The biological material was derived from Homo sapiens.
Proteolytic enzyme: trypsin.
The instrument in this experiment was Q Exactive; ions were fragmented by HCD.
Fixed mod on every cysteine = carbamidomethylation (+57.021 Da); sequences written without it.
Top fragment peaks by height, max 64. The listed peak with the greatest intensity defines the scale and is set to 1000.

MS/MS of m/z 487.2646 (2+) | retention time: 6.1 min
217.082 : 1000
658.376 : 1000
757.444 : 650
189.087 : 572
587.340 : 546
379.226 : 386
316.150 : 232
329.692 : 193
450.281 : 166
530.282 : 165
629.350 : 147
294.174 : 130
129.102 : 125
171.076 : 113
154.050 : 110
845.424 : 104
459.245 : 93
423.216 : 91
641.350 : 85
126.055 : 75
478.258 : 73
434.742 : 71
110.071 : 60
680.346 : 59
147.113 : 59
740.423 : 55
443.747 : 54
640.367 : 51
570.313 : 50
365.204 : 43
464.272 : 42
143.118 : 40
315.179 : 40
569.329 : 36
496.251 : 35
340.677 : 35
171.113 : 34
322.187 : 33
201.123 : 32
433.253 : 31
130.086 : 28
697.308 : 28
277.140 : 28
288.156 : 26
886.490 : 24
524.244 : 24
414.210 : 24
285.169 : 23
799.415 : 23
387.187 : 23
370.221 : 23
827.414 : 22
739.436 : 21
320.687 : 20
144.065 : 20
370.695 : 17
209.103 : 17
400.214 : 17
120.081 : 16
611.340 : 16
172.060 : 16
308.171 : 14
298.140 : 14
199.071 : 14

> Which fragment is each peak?
147.113: y1 +K
450.281: y3 +RF
587.340: y4 +H
294.174: y4(2+)
658.376: y5 +A
329.692: y5(2+)
757.444: y6 +V
379.226: y6(2+)
886.490: y7 +E
443.747: y7(2+)
217.082: b2 +SE
316.150: b3 +V
387.187: b4 +A
524.244: b5 +H
680.346: b6 +R
340.677: b6(2+)
827.414: b7 +F
414.210: b7(2+)
129.102: y1-H2O
130.086: y1-NH3
433.253: y3-NH3
569.329: y4-H2O
570.313: y4-NH3
641.350: y5-NH3
740.423: y6-NH3
434.742: y7-H2O(2+)
199.071: b2-H2O
298.140: b3-H2O
189.087: a2
288.156: a3
496.251: a5
799.415: a7
478.258: precursor-H2O(2+)
143.118: int(VA-CO)
171.113: int(VA)
209.103: int(AH)
308.171: int(VAH)
365.204: int(AHR)
464.272: int(VAHR)
110.071: immonium H
120.081: immonium F

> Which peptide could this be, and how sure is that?
SEVAHRFK
Probability correct: 99%
Alternatives: none

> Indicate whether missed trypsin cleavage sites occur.
Yes: after R6 (1 in all).

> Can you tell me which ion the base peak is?
That's b2 at m/z 217.082, in other words the first 2 residues (SE), charge 1+.

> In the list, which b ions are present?
b2, b3, b4, b5, b6 and b7.